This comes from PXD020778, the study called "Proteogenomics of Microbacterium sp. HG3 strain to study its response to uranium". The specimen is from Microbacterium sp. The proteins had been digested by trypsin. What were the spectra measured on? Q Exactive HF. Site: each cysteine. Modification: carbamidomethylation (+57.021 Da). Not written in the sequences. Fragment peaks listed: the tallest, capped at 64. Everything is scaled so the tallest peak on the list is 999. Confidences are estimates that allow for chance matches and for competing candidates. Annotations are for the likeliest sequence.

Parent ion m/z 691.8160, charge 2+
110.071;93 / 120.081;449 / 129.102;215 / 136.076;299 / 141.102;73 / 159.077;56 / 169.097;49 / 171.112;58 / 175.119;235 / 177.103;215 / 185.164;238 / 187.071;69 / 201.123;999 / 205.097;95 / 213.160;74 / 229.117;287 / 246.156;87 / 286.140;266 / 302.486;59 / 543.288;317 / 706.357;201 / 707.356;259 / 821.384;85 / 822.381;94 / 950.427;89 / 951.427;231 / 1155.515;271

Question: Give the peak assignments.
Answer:
m/z 120.081: imm(F)
m/z 136.076: imm(Y)
m/z 141.102: int(PA-CO)
m/z 169.097: int(PA)
m/z 171.112: int(IG)
m/z 175.119: y1
m/z 177.103: int(GF-CO)
m/z 201.123: a2
m/z 205.097: int(GF)
m/z 229.117: b2
m/z 246.156: y2
m/z 286.140: b3
m/z 543.288: y5
m/z 706.357: y6
m/z 821.384: y7
m/z 950.427: y8

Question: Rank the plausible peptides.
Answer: DIGFEDYPAEAR (prob. 0.99)

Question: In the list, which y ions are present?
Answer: y1, y2, y5, y6, y7 and y8.

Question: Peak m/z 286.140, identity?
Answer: The peak at m/z 286.140 is b3: the first 3 residues (DIG), charge 1+.

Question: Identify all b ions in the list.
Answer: b2 and b3.